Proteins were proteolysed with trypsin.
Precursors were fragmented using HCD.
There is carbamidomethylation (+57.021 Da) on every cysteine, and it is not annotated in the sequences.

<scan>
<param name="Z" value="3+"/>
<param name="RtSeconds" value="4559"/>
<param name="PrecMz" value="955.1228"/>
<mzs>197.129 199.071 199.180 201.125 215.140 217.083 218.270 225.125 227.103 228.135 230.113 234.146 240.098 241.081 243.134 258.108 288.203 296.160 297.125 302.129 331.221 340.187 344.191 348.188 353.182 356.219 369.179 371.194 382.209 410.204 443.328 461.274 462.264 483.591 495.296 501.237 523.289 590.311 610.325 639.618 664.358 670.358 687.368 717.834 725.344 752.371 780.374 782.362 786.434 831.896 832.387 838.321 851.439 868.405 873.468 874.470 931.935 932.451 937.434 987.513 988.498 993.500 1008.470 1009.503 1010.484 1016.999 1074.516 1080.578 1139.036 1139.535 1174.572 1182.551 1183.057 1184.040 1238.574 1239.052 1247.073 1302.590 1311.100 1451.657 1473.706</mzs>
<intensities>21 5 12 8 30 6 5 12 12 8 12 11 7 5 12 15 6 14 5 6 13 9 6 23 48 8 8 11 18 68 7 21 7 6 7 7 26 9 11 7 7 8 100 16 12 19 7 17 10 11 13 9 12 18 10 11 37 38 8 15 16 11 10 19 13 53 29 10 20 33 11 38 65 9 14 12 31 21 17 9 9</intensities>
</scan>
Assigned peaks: 331.221 = y2 | 717.834 = y11^2+ | 782.362 = y12^2+ | 831.896 = y13^2+ | 988.498 = y16^2+ | 1016.999 = y17^2+ | 1074.516 = y18^2+ | 1139.036 = y19^2+ | 1182.551 = y20^2+ | 1247.073 = y21^2+ | 1311.100 = y22^2+ | 243.134 = b2 | 371.194 = b3 | 1238.574 = y21-17^2+ | 1302.590 = y22-17^2+ | 225.125 = b2-18 | 353.182 = b3-18 | 215.140 = a2 | 1139.535 = y19^2+ isotope | 1183.057 = y20^2+ isotope
Proposed sequence: EIQESEDGISLVESEWSQLEEDRR
Confidence: highly likely, 90%
Mods: none | Mass error: +10.8 ppm | Bonds covered: 11 of 23 | Observed mass: 2862.347 Da | Order not fixed by the main ion series: E1-I2, I9-L11, S14-D22